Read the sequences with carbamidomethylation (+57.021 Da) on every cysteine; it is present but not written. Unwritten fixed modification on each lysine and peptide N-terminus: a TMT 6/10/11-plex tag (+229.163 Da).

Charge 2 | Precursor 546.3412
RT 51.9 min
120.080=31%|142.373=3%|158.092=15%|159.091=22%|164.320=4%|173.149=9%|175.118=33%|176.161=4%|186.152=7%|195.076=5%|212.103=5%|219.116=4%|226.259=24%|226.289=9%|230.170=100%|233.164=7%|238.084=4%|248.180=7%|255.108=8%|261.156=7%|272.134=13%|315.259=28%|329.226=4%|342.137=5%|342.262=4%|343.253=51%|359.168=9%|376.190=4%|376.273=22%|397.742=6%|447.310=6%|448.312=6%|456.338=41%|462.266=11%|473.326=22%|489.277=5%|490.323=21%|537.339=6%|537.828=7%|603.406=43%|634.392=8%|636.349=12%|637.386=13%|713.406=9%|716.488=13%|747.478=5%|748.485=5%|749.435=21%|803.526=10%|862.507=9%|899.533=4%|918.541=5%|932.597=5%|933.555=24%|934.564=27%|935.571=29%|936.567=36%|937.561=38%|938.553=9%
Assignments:
  175.12 y1 +R
  376.19 y3 +SN
  489.28 y4 +L
  636.35 y5 +F
  749.44 y6 +I
  343.25 b1 +L
  456.34 b2 +I
  603.41 b3 +F
  716.49 b4 +L
  803.53 b5 +S
  158.09 y1-NH3
  272.13 y2-NH3
  359.17 y3-NH3
  315.26 a1
  537.34 prec-H2O^2
  537.83 prec-NH3^2
  120.08 Imm-F
  230.17 whole tag
Candidate: LIFLSNR (high, 99%)
Molecular formula: C48[13C]4H87N12[15N]O12
Calculated mass: 1090.6702 Da
Mass error: -2.1 ppm
Matched intensity: 49%
Backbone bonds with an ion: 6 of 6
Source protein: eEF1A lysine and N-terminal methyltransferase (METTL13, Q8N6R0)
Measured neutral mass: 1090.668 Da

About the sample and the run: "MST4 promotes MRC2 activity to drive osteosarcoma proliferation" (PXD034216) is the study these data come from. This one is from Homo sapiens. The proteins had been digested by trypsin. Measured on Orbitrap Fusion (HCD).